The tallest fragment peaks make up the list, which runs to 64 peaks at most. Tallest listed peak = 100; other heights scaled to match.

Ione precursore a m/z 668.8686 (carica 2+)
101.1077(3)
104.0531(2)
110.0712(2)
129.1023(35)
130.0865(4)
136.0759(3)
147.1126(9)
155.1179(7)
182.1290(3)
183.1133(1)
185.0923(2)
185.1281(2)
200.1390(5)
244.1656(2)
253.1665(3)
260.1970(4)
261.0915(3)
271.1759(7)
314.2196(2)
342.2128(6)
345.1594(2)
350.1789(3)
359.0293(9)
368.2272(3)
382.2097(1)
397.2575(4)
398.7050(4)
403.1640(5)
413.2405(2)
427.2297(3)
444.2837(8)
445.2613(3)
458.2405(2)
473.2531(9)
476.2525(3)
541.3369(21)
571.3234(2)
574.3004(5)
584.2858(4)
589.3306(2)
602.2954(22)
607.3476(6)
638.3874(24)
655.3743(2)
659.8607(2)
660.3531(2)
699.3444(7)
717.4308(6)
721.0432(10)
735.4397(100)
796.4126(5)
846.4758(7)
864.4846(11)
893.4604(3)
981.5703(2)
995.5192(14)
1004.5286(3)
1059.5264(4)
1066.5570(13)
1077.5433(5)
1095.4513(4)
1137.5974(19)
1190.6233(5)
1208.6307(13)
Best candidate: KAAAMEPPPPSLK
Chance of being right: 99%
Modified residues: none
Share of listed intensity explained: 87%
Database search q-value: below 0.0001
From protein: Vacuolar protein sorting-associated protein 1 (SMACR_04485, A0A8S8ZX08)
Organism: Sordaria macrospora
Precursor neutral mass: 1335.723 Da
Fragment annotation:
a1: 101.11
imm. M: 104.05
y1-H2O: 129.10
y1-NH3: 130.09
y1: 147.11
b2-H2O: 182.13
b2-NH3: 183.11
PS internal: 185.09
b2: 200.14
b3-H2O: 253.17
y2: 260.20
ME internal: 261.09
b3: 271.18
a4: 314.22
b4: 342.21
AAAM internal: 345.16
b7²⁺: 350.18
y7²⁺: 368.23
b8²⁺: 398.71
AAME internal: 403.16
y4: 444.28
a5: 445.26
b5: 473.25
PPPPS internal: 476.25
y5: 541.34
a6: 574.30
b6-H2O: 584.29
PPPPSL internal: 589.33
b6: 602.30
y6: 638.39
precursor-H2O²⁺: 659.86
precursor-NH3²⁺: 660.35
b7: 699.34
y7-H2O: 717.43
y7: 735.44
b8: 796.41
y8-H2O: 846.48
y8: 864.48
b9: 893.46
y9: 995.52
b11-H2O: 1059.53
y10: 1066.56
b11: 1077.54
y11: 1137.60
b12: 1190.62
y12: 1208.63

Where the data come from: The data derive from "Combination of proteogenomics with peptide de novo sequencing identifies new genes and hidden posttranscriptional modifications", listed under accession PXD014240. The analysed material came from Sordaria macrospora. Sample details: strain: R19027 (wild type); genotype: wild type; genome: PRJNA391581; material: mycelium; time: 7 days; medium: BMM liquid medium; method: trypsin digestion, pH 8. Peptides were produced with trypsin as the protease.